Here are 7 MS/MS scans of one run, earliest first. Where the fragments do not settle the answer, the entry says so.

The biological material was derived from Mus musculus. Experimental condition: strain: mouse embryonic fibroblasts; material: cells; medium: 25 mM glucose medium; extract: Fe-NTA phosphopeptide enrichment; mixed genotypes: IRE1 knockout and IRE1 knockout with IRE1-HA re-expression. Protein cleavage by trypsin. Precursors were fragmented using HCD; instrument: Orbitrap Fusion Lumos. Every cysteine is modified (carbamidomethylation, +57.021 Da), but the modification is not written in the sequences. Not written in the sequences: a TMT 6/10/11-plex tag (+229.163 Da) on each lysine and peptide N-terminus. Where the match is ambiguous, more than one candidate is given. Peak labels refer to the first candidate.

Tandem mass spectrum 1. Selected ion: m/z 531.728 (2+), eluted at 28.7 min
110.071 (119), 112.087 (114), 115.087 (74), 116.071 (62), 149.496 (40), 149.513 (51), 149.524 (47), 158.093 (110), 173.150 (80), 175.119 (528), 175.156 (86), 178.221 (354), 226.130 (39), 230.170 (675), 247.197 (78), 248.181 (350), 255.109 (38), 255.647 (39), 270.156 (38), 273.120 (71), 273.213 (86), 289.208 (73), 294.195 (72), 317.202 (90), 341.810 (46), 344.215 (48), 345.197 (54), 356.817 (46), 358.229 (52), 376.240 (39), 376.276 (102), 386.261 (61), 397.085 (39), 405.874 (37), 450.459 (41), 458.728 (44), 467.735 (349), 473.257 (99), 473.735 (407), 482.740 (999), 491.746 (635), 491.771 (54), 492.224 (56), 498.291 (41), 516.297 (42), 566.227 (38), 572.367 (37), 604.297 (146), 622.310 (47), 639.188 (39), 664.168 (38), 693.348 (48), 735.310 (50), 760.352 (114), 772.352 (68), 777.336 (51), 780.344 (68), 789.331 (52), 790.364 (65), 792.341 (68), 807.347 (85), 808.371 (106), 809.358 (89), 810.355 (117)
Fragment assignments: 175.12 [y(1)+ +R] | 492.22 [y(4)+ +MAD] | 317.20 [b(1)+ +S] | 158.09 [y(1)-NH3+] | 273.12 [y(2)-NH3+] | 473.26 [b(3)-H3PO4+] | 604.30 [b(4)-H3PO4+] | 790.36 [b(6)-H3PO4+] | 289.21 [a(1)+] | 376.24 [a(2)+] | 482.74 [p-H3PO4++] | 112.09 [imm. R-NH3] | 230.17 [tag ion]
Candidates:
- SSS[Phospho]MADR | 0.55
- SS[Phospho]SMADR | 0.40

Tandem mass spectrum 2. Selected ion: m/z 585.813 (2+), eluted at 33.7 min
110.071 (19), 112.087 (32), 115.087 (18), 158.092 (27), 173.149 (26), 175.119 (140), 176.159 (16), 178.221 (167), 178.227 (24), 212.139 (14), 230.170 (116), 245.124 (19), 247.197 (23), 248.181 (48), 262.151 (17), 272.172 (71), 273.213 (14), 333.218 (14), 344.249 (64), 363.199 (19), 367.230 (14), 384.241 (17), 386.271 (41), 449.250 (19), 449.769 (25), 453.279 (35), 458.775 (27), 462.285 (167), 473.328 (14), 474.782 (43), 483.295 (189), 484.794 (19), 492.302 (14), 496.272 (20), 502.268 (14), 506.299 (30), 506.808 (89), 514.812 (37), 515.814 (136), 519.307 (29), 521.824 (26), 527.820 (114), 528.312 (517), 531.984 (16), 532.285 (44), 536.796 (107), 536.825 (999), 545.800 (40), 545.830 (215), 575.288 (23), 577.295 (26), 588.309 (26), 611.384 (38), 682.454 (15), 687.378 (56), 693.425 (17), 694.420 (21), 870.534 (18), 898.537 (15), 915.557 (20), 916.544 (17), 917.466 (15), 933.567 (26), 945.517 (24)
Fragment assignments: 175.12 [y(1)+ +R] | 262.15 [y(2)+ +S] | 363.20 [y(3)+ +T] | 386.27 [b(1)+ +R] | 158.09 [y(1)-NH3+] | 245.12 [y(2)-NH3+] | 588.31 [y(6)-H3PO4+] | 687.38 [y(7)-H3PO4+] | 611.38 [b(4)-H3PO4+] | 898.54 [b(7)-H3PO4+] | 449.77 [b(7)-H3PO4++] | 536.83 [p-H3PO4++] | 577.30 [p-NH3++] | 112.09 [imm. R-NH3] | 230.17 [tag ion]
Candidates:
- RVGS[Phospho]VTSR | 0.98
Modified residues: phosphorylation on S4
Explained intensity: 37%

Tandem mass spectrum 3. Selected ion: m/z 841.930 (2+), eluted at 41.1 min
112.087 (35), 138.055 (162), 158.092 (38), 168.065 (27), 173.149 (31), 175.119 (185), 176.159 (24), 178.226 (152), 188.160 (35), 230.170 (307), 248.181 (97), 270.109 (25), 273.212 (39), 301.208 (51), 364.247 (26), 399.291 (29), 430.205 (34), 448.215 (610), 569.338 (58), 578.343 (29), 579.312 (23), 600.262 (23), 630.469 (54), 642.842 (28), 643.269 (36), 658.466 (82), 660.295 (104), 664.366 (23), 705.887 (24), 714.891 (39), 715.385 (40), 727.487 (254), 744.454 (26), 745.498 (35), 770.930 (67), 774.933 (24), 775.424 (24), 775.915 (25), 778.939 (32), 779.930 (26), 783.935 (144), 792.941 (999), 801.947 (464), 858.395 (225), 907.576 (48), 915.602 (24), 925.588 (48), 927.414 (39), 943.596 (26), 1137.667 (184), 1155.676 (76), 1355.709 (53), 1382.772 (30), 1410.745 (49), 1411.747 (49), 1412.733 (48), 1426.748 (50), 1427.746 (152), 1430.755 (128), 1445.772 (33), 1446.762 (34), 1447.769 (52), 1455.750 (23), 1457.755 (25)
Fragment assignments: 175.12 [y(1)+ +R] | 448.22 [y(4)+ +GSE] | 660.30 [y(6)+ +PD] | 858.40 [y(8)+ +PT] | 301.21 [b(1)+ +A] | 658.47 [b(2)+ +K] | 158.09 [y(1)-NH3+] | 430.21 [y(4)-H2O+] | 643.27 [y(6)-NH3+] | 927.41 [y(9)-H3PO4+] | 642.84 [y(10)-H3PO4++] | 727.49 [b(3)-H3PO4+] | 925.59 [b(5)-H3PO4+] | 1137.67 [b(7)-H3PO4+] | 569.34 [b(7)-H3PO4++] | 705.89 [b(10)-H3PO4++] | 273.21 [a(1)+] | 630.47 [a(2)+] | 792.94 [p-H3PO4++] | 270.11 [internal-PDG] | 112.09 [imm. R-NH3] | 230.17 [tag ion]
Candidates:
- AKS[Phospho]PTPDGSER | 0.98
Modified residues: phosphorylation on S3
Explained intensity: 58%

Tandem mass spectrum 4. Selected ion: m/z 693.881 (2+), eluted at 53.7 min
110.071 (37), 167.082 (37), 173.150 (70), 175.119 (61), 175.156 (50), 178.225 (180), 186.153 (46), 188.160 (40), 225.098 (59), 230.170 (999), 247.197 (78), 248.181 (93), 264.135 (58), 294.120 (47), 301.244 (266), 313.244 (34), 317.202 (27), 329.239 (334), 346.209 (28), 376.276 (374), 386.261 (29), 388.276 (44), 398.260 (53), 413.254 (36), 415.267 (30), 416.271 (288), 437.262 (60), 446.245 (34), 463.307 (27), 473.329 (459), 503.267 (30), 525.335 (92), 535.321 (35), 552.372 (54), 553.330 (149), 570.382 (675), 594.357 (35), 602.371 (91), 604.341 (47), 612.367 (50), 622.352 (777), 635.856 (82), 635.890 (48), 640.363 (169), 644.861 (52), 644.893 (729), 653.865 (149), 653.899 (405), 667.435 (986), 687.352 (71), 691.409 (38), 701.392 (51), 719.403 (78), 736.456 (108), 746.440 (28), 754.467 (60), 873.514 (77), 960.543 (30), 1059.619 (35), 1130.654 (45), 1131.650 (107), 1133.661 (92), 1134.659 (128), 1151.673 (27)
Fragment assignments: 376.28 [y(1)+ +K] | 473.33 [y(2)+ +P] | 570.38 [y(3)+ +P] | 667.44 [y(4)+ +P] | 329.24 [b(1)+ +V] | 416.27 [b(2)+ +S] | 553.33 [b(3)+ +H] | 552.37 [y(3)-H2O+] | 736.46 [y(5)-H3PO4+] | 873.51 [y(6)-H3PO4+] | 437.26 [y(6)-H3PO4++] | 960.54 [y(7)-H3PO4+] | 398.26 [b(2)-H2O+] | 535.32 [b(3)-H2O+] | 622.35 [b(4)-H3PO4+] | 719.40 [b(5)-H3PO4+] | 301.24 [a(1)+] | 388.28 [a(2)+] | 525.34 [a(3)+] | 644.89 [p-H3PO4++] | 225.10 [internal-SH] | 110.07 [imm. H] | 230.17 [tag ion]
Candidates:
- VSHS[Phospho]PPPK | 0.99
Modified residues: phosphorylation on S4
Explained intensity: 70%

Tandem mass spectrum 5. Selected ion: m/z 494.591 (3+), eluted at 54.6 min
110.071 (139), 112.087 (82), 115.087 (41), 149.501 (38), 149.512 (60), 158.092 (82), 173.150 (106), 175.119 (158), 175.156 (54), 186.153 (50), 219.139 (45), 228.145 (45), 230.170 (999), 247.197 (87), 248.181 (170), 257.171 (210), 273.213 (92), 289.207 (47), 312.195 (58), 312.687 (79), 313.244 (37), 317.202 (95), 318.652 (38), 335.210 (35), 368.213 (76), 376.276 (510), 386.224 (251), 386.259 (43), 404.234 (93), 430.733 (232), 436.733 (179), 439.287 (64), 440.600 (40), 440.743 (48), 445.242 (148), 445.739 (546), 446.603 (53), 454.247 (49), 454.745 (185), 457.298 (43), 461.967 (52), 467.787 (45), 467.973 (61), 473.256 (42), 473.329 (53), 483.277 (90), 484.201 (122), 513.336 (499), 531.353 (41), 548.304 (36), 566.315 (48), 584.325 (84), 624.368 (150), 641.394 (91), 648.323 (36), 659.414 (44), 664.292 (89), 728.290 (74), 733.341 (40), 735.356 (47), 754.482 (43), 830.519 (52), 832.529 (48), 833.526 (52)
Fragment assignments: 376.28 [y(1)+ +K] | 513.34 [y(2)+ +H] | 257.17 [y(2)++] | 641.39 [y(3)+ +Q] | 754.48 [y(4)+ +L] | 317.20 [b(1)+ +S] | 484.20 [b(2)+ +S[Phospho]] | 728.29 [b(4)+ +PM[Oxidation]] | 624.37 [y(3)-NH3+] | 312.69 [y(3)-NH3++] | 386.22 [b(2)-H3PO4+] | 483.28 [b(3)-H3PO4+] | 664.29 [b(4)-CH4SO+] | 289.21 [a(1)+] | 473.26 [p-CH4SO+++] | 110.07 [imm. H] | 230.17 [tag ion]
Candidates:
- SS[Phospho]PM[Oxidation]LQHK | 0.98
Modified residues: phosphorylation on S2 and oxidation on M4
Explained intensity: 48%

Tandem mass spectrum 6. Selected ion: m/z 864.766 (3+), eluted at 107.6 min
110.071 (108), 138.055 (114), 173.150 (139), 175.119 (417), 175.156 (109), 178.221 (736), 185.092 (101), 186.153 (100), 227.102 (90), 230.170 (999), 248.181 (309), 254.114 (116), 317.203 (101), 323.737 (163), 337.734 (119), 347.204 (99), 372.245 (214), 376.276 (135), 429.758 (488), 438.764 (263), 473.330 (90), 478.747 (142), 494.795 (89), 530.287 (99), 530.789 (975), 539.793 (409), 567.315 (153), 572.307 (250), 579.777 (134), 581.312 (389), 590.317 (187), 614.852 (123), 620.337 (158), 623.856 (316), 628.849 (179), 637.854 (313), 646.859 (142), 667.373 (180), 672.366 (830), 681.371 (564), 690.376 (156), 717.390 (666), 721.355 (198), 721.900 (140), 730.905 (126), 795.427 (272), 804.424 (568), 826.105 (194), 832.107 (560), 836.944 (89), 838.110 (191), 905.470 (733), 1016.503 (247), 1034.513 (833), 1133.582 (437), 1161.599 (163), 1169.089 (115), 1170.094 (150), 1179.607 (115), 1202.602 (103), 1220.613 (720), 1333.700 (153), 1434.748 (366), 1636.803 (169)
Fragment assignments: 175.12 [y(1)+ +R] | 347.20 [y(3)+ +AT] | 620.34 [y(6)+ +SSV] | 717.39 [y(7)+ +P] | 804.42 [y(8)+ +S] | 905.47 [y(9)+ +T] | 1034.51 [y(10)+ +E] | 1133.58 [y(11)+ +V] | 1220.61 [y(12)+ +S] | 1333.70 [y(13)+ +L] | 1434.75 [y(14)+ +T] | 1636.80 [y(16)+ +SD] | 317.20 [b(1)+ +S] | 337.73 [b(2)++ +K] | 478.75 [b(4)++ +S[Phospho]D] | 579.78 [b(6)++ +SD] | 1016.50 [y(10)-H2O+] | 1202.60 [y(12)-H2O+] | 372.25 [b(3)-H3PO4++] | 429.76 [b(4)-H3PO4++] | 530.79 [b(6)-H3PO4++] | 581.31 [b(7)-H3PO4++] | 637.85 [b(8)-H3PO4++] | 681.37 [b(9)-H3PO4++] | 721.36 [b(9)-H2O++] | 730.91 [b(10)-H3PO4++] | 795.43 [b(11)-H3PO4++] | 832.11 [p-H3PO4+++] | 185.09 [internal-SP] | 230.17 [tag ion]
Candidates:
- SKS[Phospho]DSDTLSVETSPSSVATR | 0.85
- S[Phospho]KSDSDTLSVETSPSSVATR | 0.15
Modified residues: phosphorylation on S3
Explained intensity: 63%

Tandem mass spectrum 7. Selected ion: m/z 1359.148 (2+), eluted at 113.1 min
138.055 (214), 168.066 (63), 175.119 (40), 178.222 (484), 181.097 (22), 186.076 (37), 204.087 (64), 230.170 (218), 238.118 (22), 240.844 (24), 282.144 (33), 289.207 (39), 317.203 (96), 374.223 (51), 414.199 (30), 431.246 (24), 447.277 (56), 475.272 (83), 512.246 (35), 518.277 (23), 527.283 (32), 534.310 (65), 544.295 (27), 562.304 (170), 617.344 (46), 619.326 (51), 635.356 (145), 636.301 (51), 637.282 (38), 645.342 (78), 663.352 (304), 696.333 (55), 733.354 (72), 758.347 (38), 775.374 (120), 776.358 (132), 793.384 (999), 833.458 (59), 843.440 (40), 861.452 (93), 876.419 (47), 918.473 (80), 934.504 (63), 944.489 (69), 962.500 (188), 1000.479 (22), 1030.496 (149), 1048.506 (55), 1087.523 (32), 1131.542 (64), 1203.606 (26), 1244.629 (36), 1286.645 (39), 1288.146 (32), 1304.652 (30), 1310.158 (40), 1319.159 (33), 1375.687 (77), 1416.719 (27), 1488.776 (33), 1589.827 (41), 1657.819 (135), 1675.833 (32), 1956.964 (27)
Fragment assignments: 175.12 [y(1)+ +R] | 512.25 [y(4)+ +YSS] | 696.33 [y(6)+ +PS] | 793.38 [y(7)+ +P] | 317.20 [b(1)+ +S] | 374.22 [b(2)+ +G] | 475.27 [b(3)+ +T] | 562.30 [b(4)+ +S] | 663.35 [b(5)+ +T] | 861.45 [b(7)+ +PT] | 962.50 [b(8)+ +T] | 1203.61 [b(11)+ +PGS] | 1304.65 [b(12)+ +T] | 1375.69 [b(13)+ +A] | 1488.78 [b(14)+ +I] | 1589.83 [b(15)+ +T] | 775.37 [y(7)-H2O+] | 776.36 [y(7)-NH3+] | 876.42 [y(8)-H3PO4+] | 1030.50 [y(10)-H3PO4+] | 1131.54 [y(11)-H3PO4+] | 1244.63 [y(12)-H3PO4+] | 1416.72 [y(14)-H3PO4+] | 1657.82 [y(17)-H3PO4+] | 1956.96 [y(20)-H3PO4+] | 544.30 [b(4)-H2O+] | 645.34 [b(5)-H2O+] | 843.44 [b(7)-H2O+] | 944.49 [b(8)-H2O+] | 1286.65 [b(12)-H2O+] | 289.21 [a(1)+] | 447.28 [a(3)+] | 534.31 [a(4)+] | 635.36 [a(5)+] | 833.46 [a(7)+] | 934.50 [a(8)+] | 1310.16 [p-H3PO4++] | 282.14 [internal-PPS] | 414.20 [internal-PGSTA] | 527.28 [internal-PGSTAI] | 230.17 [tag ion]
Candidates:
- SGTSTPTTPGSTAITPGT[Phospho]PPSYSSR | 0.98
Modified residues: phosphorylation on T18
Explained intensity: 72%